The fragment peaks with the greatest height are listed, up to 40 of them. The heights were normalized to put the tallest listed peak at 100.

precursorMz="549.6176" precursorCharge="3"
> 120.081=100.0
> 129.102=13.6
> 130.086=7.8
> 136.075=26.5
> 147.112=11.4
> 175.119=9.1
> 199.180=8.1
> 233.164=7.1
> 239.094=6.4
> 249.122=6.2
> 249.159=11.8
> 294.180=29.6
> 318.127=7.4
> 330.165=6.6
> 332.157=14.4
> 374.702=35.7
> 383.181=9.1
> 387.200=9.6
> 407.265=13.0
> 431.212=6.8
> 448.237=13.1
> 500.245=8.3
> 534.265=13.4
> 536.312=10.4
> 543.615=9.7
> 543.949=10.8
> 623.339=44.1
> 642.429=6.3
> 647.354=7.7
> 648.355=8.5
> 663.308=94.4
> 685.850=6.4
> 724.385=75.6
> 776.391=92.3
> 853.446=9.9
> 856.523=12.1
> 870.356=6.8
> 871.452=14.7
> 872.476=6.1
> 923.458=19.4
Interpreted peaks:
m/z 120.081: immonium F
m/z 129.102: y1-H2O
m/z 130.086: y1-NH3
m/z 136.075: immonium Y
m/z 147.112: y1
m/z 249.122: int(FT)
m/z 249.159: a2
m/z 294.180: y2
m/z 318.127: int(TSE)
m/z 330.165: int(SEI)
m/z 332.157: b5 2+
m/z 407.265: y3
m/z 431.212: int(TSEI)
m/z 500.245: int(IRDD)
m/z 536.312: y4
m/z 543.615: p-H2O 3+
m/z 543.949: p-H2O 3+ isotope
m/z 623.339: y5
m/z 663.308: b5
m/z 685.850: y11 2+
m/z 724.385: y6
m/z 776.391: b6
m/z 853.446: y7-H2O
m/z 871.452: y7
m/z 923.458: b7
Hits: {"YIRDDLFTSEIFK": "99%"}
Modified residues: none
Share of listed intensity explained: 80%
Bond coverage: 9 of 12
Protein match: tRNA (uracil-5-)-methyltransferase homolog A (TRMT2A, Q8IZ69)
Position in protein: 62-74
Neutral mass: 1645.831 Da

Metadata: The sample was sourced from Homo sapiens. The spectra were recorded with HCD fragmentation.